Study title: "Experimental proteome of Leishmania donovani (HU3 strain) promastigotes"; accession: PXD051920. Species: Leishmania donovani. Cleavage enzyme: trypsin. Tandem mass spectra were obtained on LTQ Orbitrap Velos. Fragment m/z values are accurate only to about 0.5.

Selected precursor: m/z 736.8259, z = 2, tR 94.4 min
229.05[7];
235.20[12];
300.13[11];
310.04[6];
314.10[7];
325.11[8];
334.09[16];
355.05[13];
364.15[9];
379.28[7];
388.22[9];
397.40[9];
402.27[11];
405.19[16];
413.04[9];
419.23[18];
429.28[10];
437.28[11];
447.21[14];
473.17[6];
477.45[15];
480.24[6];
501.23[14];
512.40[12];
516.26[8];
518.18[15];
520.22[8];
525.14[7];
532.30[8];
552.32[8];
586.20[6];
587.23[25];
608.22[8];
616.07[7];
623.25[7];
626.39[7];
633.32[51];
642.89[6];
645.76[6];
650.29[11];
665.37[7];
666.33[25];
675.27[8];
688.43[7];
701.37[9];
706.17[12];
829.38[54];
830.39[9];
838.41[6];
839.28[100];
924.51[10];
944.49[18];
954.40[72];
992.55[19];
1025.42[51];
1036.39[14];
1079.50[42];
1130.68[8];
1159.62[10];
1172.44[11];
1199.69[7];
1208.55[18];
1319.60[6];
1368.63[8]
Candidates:
- YTESYYNDYVR | confident, 99%
Elemental formula: C67H89N15O23; Calculated mass: 1471.6256 Da; Matched intensity: 23%; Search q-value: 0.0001; Observed mass: 1471.637 Da
Peak annotations:
229.05[7] <?>;
235.20[12] <?>;
300.13[11] <?>;
310.04[6] <?>;
314.10[7] <?>;
325.11[8] <?>;
334.09[16] <?>;
355.05[13] <?>;
364.15[9] <?>;
379.28[7] <?>;
388.22[9] <?>;
397.40[9] <?>;
402.27[11] <?>;
405.19[16] <?>;
413.04[9] <?>;
419.23[18] <y3-H2O>;
429.28[10] <?>;
437.28[11] <y3>;
447.21[14] <?>;
473.17[6] <?>;
477.45[15] <?>;
480.24[6] <?>;
501.23[14] <?>;
512.40[12] <?>;
516.26[8] <?>;
518.18[15] <?>;
520.22[8] <?>;
525.14[7] <?>;
532.30[8] <?>;
552.32[8] <y4>;
586.20[6] <?>;
587.23[25] <?>;
608.22[8] <?>;
616.07[7] <?>;
623.25[7] <?>;
626.39[7] <b5-H2O>;
633.32[51] <?>;
642.89[6] <?>;
645.76[6] <?>;
650.29[11] <?>;
665.37[7] <?>;
666.33[25] <y5>;
675.27[8] <?>;
688.43[7] <?>;
701.37[9] <?>;
706.17[12] <?>;
829.38[54] <y6>;
830.39[9] <y6 isotope>;
838.41[6] <?>;
839.28[100] <?>;
924.51[10] <?>;
944.49[18] <?>;
954.40[72] <?>;
992.55[19] <y7>;
1025.42[51] <?>;
1036.39[14] <b8>;
1079.50[42] <y8>;
1130.68[8] <?>;
1159.62[10] <?>;
1172.44[11] <?>;
1199.69[7] <?>;
1208.55[18] <y9>;
1319.60[6] <?>;
1368.63[8] <?>